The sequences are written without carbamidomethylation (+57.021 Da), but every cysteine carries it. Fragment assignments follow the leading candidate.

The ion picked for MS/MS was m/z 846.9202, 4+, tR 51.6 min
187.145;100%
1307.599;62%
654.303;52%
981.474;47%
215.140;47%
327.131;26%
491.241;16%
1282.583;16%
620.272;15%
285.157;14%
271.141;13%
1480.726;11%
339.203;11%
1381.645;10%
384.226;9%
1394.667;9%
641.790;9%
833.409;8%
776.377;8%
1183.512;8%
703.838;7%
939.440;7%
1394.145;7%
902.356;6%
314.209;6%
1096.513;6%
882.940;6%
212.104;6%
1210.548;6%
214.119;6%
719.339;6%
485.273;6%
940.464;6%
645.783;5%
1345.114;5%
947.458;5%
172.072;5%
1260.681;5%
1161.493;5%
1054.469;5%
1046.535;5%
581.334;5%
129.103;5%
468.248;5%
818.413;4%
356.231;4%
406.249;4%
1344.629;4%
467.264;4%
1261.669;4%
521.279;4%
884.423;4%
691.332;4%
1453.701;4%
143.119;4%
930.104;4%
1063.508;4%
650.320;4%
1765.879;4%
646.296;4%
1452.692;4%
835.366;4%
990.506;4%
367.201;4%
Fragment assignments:
y1-18: 129.103
int(NG): 172.072
a2: 187.145
int(PN): 212.104
int(VN): 214.119
b2: 215.140
int(VNG): 271.141
int(NGI): 285.157
b3: 314.209
int(PND): 327.131
int(IVNG): 384.226
y3: 406.249
b5-18: 467.264
b5-17: 468.248
b5: 485.273
y8^2+: 491.241
y4: 521.279
b6-17: 581.334
int(PPFYD): 620.272
y11-17^2+: 645.783
y5: 650.320
y11^2+: 654.303
y12^2+: 703.838
int(PPFYDV): 719.339
y7: 884.423
b16^2+: 940.464
y8: 981.474
y10: 1210.548
y11: 1307.599
y22^2+: 1344.629
y23^2+: 1394.145
Top candidate: TIVNGIVEDYRPPFYDVVPNDPSFEDMKK - 99%
Monoisotopic mass: 3383.6384 Da | Precursor mass error: +3.9 ppm | Explained intensity: 72% | Source protein: Activin receptor type-1-like (ACVRL1, P37023) | Residues: 412-440 | Protein's organism: Homo sapiens

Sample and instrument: The sample was taken from Homo sapiens. The protease used was trypsin. Method used for fragmentation: HCD.